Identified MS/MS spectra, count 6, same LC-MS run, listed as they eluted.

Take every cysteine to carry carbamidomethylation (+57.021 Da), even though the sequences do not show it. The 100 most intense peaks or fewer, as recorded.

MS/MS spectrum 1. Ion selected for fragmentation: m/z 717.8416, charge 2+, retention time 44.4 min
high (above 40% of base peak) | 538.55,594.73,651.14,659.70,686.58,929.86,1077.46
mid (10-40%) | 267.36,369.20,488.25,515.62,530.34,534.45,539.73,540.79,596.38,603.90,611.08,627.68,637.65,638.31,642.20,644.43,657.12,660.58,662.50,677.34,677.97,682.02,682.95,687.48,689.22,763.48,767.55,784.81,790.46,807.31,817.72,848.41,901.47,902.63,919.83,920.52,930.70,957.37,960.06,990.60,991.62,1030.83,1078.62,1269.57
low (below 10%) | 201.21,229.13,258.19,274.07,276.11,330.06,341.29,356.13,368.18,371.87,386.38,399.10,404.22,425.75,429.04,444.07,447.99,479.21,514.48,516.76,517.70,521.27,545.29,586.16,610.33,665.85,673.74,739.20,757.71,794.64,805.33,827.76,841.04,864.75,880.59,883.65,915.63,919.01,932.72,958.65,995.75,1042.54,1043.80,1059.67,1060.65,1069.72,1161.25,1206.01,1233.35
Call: DLQSAEKEEQEK picked at isotope +1
Chance of being right: 90%
Close rivals: n/a
Ions assigned:
m/z 276.11: y2
m/z 404.22: y3
m/z 662.50: y5
m/z 790.46: y6
m/z 919.83: y7
m/z 990.60: y8
m/z 1077.46: y9
m/z 229.13: b2
m/z 901.47: b8
m/z 386.38: y3-H2O
m/z 902.63: y7-NH3
m/z 1059.67: y9-H2O
m/z 1060.65: y9-NH3
m/z 883.65: b8-H2O
m/z 1269.57: b11-H2O
m/z 201.21: a2
m/z 991.62: y8 M+1
m/z 1078.62: y9 M+1

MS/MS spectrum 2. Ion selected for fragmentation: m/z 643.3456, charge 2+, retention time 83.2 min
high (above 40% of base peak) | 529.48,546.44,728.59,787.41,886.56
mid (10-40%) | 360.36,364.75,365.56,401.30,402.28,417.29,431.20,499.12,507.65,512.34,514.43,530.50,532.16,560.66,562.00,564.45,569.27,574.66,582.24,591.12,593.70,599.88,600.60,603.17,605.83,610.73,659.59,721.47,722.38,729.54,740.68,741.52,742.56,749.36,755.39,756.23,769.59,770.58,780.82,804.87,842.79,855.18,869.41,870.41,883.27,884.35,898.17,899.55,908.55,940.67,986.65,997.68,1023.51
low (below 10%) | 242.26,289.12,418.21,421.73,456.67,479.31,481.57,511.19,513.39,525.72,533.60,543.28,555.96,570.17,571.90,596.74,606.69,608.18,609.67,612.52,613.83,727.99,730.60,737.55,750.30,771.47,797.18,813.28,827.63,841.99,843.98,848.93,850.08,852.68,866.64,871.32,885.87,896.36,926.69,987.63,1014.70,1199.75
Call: ASLQVQLDAANR
Chance of being right: 99%
Close rivals: n/a
Ions assigned:
m/z 289.12: y2
m/z 360.36: y3
m/z 431.20: y4
m/z 546.44: y5
m/z 659.59: y6
m/z 787.41: y7
m/z 886.56: y8
m/z 1014.70: y9
m/z 564.45: y10^2
m/z 608.18: y11^2
m/z 740.68: b7
m/z 926.69: b9
m/z 997.68: b10
m/z 908.55: b9-H2O
m/z 827.63: a8

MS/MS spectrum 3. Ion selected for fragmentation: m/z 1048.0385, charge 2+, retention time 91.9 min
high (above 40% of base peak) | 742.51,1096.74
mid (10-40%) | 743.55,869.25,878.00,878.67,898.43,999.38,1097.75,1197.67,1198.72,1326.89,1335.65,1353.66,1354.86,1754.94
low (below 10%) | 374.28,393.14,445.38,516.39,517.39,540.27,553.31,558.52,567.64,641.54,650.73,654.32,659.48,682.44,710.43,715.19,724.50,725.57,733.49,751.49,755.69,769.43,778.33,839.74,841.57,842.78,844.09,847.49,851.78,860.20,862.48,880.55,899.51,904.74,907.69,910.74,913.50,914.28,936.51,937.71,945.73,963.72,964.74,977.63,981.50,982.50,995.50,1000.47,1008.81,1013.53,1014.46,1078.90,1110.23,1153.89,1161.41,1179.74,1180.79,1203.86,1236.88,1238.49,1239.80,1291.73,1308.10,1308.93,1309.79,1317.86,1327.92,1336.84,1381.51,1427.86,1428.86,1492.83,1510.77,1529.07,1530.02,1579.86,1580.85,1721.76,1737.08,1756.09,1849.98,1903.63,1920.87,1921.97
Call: VGLAPETTETPTGVPEAAQAR
Chance of being right: 99%
Close rivals: n/a
Ions assigned:
m/z 516.39: y5
m/z 742.51: y7
m/z 841.57: y8
m/z 1096.74: y11
m/z 1197.67: y12
m/z 1326.89: y13
m/z 1427.86: y14
m/z 1529.07: y15
m/z 1754.94: y17
m/z 878.00: y17^2
m/z 913.50: y18^2
m/z 1353.66: b14
m/z 725.57: y7-NH3
m/z 1309.79: y13-NH3
m/z 869.25: y17-H2O^2
m/z 1236.88: b13-H2O
m/z 1335.65: b14-H2O
m/z 898.43: y9 or b9
m/z 981.50: b10-H2O or y10-H2O
m/z 999.38: y10 or b10
m/z 517.39: y5 M+1
m/z 743.55: y7 M+1
m/z 1097.75: y11 M+1
m/z 1198.72: y12 M+1
m/z 1327.92: y13 M+1
m/z 1336.84: b14-H2O M+1
m/z 1354.86: b14 M+1
m/z 1428.86: y14 M+1
m/z 1530.02: y15 M+1
m/z 1756.09: y17 M+1

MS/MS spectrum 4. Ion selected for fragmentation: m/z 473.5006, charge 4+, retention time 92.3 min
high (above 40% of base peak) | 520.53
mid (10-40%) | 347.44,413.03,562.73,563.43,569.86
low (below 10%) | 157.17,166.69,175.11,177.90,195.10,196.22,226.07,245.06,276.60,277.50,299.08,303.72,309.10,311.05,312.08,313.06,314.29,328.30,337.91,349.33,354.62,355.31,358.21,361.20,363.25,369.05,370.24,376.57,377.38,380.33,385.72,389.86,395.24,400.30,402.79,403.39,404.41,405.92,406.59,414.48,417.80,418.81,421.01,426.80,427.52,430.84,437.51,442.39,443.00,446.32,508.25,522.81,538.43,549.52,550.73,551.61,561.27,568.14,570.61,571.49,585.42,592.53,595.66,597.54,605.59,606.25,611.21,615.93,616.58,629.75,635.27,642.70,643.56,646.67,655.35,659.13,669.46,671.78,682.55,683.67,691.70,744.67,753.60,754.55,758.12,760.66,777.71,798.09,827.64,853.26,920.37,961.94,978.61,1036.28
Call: GFGHIGIAVPDVHGACKR
Chance of being right: 90%
Close rivals: n/a
Ions assigned:
m/z 520.53: y9^2
m/z 347.44: y9^3
m/z 569.86: y10^2
m/z 605.59: y11^2
m/z 563.43: y16^3
m/z 753.60: b8
m/z 377.38: b8^2
m/z 426.80: b9^2
m/z 754.55: b8 M+1

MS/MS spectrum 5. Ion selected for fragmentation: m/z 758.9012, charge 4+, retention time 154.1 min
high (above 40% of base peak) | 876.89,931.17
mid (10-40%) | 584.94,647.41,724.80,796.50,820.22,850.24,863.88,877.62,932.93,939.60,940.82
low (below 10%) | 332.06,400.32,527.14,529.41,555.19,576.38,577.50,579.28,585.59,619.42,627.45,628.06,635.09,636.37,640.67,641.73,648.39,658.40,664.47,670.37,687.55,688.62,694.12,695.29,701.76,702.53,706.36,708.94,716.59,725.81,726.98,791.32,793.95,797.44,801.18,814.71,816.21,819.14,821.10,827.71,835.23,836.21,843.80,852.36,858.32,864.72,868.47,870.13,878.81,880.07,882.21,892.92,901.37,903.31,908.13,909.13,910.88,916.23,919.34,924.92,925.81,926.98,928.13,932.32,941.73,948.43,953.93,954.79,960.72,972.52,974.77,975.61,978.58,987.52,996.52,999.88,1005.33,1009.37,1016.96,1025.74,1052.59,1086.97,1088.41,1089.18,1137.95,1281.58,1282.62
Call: AFLLMASQYQQPQENDVAALLKPISEK
Chance of being right: 99%
Close rivals: n/a
Ions assigned:
m/z 876.89: y16^2
m/z 724.80: y19^3
m/z 863.88: y23^3
m/z 901.37: y24^3
m/z 576.38: b5
m/z 647.41: b6
m/z 1281.58: b11
m/z 932.93: b16^2
m/z 584.94: y16^3 or y11^2
m/z 796.50: y7-H2O or y21^3
m/z 648.39: b6 M+1

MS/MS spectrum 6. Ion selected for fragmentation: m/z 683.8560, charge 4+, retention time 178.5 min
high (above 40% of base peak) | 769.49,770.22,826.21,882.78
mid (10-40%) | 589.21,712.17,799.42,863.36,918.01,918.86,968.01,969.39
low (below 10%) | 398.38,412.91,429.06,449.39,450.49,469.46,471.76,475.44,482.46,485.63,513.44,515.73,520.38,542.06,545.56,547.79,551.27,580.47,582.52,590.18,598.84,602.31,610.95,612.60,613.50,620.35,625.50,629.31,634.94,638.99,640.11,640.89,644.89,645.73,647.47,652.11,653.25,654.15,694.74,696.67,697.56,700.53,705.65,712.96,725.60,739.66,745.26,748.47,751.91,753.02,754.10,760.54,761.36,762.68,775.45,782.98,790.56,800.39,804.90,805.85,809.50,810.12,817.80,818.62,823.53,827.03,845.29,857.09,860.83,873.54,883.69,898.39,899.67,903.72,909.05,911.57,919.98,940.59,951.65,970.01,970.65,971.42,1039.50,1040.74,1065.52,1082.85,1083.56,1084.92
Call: [+42.0106]-SELEKAVVALIDVFHQYSGREGDK
Chance of being right: 99%
Close rivals: n/a
Ions assigned:
m/z 748.47: y7
m/z 1039.50: y9
m/z 712.17: y12^2
m/z 769.49: y13^2
m/z 826.21: y14^2
m/z 551.27: y14^3
m/z 882.78: y15^2
m/z 918.01: y16^2
m/z 612.60: y16^3
m/z 629.31: b5
m/z 799.42: b7
m/z 898.39: b8
m/z 969.39: b9
m/z 760.54: y13-H2O^2
m/z 770.22: b14-H2O^2
m/z 800.39: b7 M+1

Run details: Origin (species): Bos taurus. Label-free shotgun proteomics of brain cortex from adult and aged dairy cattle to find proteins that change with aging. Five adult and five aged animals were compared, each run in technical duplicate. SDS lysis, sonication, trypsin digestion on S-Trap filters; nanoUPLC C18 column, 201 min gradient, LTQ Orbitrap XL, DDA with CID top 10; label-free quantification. The digesting enzyme was trypsin. The peptide ions were fragmented by CID. Fragment m/z values are accurate only to about 0.5.